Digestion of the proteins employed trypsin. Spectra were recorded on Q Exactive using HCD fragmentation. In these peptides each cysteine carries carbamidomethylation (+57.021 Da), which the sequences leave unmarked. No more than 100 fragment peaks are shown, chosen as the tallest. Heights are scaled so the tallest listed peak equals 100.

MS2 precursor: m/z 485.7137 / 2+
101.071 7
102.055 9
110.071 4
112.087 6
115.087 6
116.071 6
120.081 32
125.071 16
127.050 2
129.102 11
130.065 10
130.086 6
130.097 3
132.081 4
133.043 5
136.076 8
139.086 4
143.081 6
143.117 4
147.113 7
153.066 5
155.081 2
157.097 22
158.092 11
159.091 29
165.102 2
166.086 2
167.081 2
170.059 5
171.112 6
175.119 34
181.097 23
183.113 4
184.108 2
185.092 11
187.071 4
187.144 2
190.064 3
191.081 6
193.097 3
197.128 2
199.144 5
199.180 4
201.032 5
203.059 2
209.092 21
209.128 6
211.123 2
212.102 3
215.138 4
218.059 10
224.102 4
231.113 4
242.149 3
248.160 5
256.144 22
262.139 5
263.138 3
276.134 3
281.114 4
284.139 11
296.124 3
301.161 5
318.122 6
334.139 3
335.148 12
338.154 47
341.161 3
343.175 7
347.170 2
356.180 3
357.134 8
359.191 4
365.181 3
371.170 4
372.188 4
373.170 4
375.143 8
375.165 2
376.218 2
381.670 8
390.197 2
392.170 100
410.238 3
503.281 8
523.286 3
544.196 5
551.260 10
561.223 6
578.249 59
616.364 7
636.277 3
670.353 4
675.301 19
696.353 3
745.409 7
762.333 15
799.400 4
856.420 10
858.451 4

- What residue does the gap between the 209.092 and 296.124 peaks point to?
  Peak-to-peak difference 87.032; matches serine (S), residue mass 87.032.

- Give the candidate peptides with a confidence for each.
  (pyro)-QPSPWGCR
Posterior probability: 0.99

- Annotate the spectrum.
  392.17 (y3), 578.25 (y4), 338.15 (y5++), 175.12 (y1), 159.09 (imm(W)), 181.10 (a2), 157.10 (internal PS-CO), 256.14 (internal PW-CO), 209.09 (b2), 675.30 (y5), 762.33 (y6), 335.15 (y2), 185.09 (internal PS), 158.09 (y1-NH3), 284.14 (internal PW), 218.06 (internal GC), 375.14 (y3-NH3), 381.67 (y6++), 101.07 (imm(Q)), 112.09 (imm(R-NH3)), 318.12 (y2-NH3), 561.22 (y4-NH3), 191.08 (b2-H2O), 133.04 (imm(C(cam))), 281.11 (y4-NH3++), 371.17 (internal SPW), 341.16 (internal PWG), 296.12 (b3), 636.28 (b6), 190.06 (internal GC-CO), 375.17 (b4-H2O), 167.08 (internal PS-H2O)
Apparently also in the isolation window: LGEFFQTK, 2+, precursor 485.26. Ions: 147.11 (y1), 171.11 (b2), 248.16 (y2), 376.22 (y3), 523.29 (y4), 670.35 (y5), 799.40 (y6), 856.42 (y7)